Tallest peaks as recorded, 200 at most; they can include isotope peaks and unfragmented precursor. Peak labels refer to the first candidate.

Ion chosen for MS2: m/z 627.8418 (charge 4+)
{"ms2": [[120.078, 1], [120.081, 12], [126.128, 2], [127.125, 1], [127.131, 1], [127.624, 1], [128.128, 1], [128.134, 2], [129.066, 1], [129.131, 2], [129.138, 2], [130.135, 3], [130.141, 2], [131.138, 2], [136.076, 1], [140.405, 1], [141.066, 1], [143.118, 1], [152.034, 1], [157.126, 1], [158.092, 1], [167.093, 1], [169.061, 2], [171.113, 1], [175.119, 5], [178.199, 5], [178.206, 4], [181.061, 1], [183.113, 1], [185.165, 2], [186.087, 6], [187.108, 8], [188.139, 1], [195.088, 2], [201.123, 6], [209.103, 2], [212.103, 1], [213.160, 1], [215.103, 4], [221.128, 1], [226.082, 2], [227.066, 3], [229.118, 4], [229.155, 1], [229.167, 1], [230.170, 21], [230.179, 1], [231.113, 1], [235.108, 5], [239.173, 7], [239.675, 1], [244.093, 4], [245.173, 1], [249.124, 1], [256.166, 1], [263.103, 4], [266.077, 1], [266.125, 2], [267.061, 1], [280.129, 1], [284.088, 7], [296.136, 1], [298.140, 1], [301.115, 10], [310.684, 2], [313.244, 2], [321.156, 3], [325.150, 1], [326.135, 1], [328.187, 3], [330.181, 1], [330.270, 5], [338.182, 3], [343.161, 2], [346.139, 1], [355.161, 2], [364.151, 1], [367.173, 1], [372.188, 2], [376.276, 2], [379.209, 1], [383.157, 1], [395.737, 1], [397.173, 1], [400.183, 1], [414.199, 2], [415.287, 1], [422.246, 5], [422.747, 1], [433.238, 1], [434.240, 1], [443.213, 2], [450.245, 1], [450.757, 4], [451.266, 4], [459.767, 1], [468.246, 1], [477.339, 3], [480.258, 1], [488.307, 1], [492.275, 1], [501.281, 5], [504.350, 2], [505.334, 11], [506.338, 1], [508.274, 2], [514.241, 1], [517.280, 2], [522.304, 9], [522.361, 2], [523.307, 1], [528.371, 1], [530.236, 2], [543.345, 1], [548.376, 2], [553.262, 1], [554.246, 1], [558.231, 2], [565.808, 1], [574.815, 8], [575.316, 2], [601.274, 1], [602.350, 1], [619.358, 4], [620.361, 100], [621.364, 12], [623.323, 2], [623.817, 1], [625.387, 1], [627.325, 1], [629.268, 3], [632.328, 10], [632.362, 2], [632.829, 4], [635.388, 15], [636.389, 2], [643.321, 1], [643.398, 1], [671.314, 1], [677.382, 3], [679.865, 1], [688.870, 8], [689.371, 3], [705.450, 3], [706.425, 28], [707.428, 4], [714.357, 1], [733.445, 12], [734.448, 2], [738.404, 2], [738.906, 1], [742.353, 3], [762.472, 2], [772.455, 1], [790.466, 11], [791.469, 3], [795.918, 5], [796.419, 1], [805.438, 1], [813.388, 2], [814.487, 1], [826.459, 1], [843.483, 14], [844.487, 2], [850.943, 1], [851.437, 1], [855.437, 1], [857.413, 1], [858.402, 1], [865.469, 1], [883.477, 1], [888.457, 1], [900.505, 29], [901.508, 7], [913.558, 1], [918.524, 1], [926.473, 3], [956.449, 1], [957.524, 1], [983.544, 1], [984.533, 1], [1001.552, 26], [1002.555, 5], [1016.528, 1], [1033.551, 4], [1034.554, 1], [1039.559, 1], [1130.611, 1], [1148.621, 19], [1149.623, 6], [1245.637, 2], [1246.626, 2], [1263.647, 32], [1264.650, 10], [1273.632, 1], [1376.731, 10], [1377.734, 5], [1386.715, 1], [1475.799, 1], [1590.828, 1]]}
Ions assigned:
ion	m/z
imm(F)	120.081
tag reporter	126.128
tag reporter	127.125
tag reporter	127.131
tag reporter	128.128
tag reporter	128.134
tag reporter	129.131
tag reporter	129.138
tag reporter	130.135
tag reporter	130.141
tag reporter	131.138
imm(Y)	136.076
int. LG-CO	143.118
y(1)-NH3	158.092
int. GH-CO	167.093
int. LG	171.113
y(1)	175.119
int. VI-CO	185.165
int. GQ	186.087
int. DV-CO	187.108
int. GH	195.088
int. DL-CO	201.123
int. HA	209.103
int. VI	213.160
int. DV	215.103
int. FT-CO	221.128
int. DL	229.118
whole tag	230.170
int. FT-H2O	231.113
int. FD-CO	235.108
int. QD	244.093
int. FT	249.124
int. ALA	256.166
int. FD	263.103
int. GHA	266.125
int. TGH	296.136
int. GQD	301.115
b(3)++	310.684
y(2)-NH3	321.156
int. DVI	328.187
a(1)	330.270
y(2)	338.182
int. QDV	343.161
int. DFT-H2O	346.139
int. DFT	364.151
int. TGHA	367.173
int. GHAL	379.209
b(5)++	395.737
int. GQDV	400.183
int. DLGQ	414.199
y(7)++	422.246
y(7)++ isotope	422.747
int. DVID	443.213
y(8)++	450.757
y(3)	451.266
b(6)++	459.767
a(2)	477.339
b(2)-NH3	488.307
y(9)-H2O++	492.275
y(9)++	501.281
b(2)	505.334
b(2) isotope	506.338
b(7)-H2O++	508.274
b(7)++	517.280
y(4)	522.304
y(4) isotope	523.307
y(10)-H2O++	565.808
y(10)++	574.815
y(10)++ isotope	575.316
b(3)-H2O	602.350
b(3)	620.361
b(3) isotope	621.364
y(11)-H2O++	623.323
y(11)++	632.328
y(11)++ isotope	632.829
y(5)	635.388
y(5) isotope	636.389
y(12)-H2O++	679.865
y(12)++	688.870
y(12)++ isotope	689.371
a(4)	705.450
y(6)	706.425
y(6) isotope	707.428
b(4)	733.445
b(4) isotope	734.448
y(13)++	738.404
y(13)++ isotope	738.906
a(5)	762.472
b(5)-H2O	772.455
b(5)	790.466
b(5) isotope	791.469
y(14)++	795.918
y(14)++ isotope	796.419
y(7)-NH3	826.459
y(7)	843.483
y(7) isotope	844.487
y(15)-H2O++	850.943
y(15)-NH3++	851.437
y(8)-NH3	883.477
y(16)++	888.457
y(8)	900.505
y(8) isotope	901.508
b(6)	918.524
y(9)-H2O	983.544
y(9)-NH3	984.533
y(9)	1001.552
y(9) isotope	1002.555
b(7)-NH3	1016.528
b(7)	1033.551
b(7) isotope	1034.554
y(10)-H2O	1130.611
y(10)	1148.621
y(10) isotope	1149.623
y(11)-H2O	1245.637
y(11)-NH3	1246.626
y(11)	1263.647
y(11) isotope	1264.650
y(12)	1376.731
y(12) isotope	1377.734
y(13)	1475.799
y(14)	1590.828
Proposed peptide: K[+229.1629]FDLGQDVIDFTGHALALYR
Posterior probability: 99%
Competing matches: n/a
Formula: C113[13C]4H179N28[15N]O32; Precursor error: +0.2 ppm; Bonds covered: 18 of 19; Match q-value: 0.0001; Neutral mass: 2507.338 Da

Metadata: Sample from Mus musculus. Sample details: run type: fraction series; material: liver; genotype: Hlcs floxed; time: 24 h fasted; tmt mix: eGFP-injected control and iCre-injected Hlcs liver knockout; fraction: 10. For digestion, trypsin was used. Spectra from Orbitrap Fusion Lumos, fragmentation method HCD.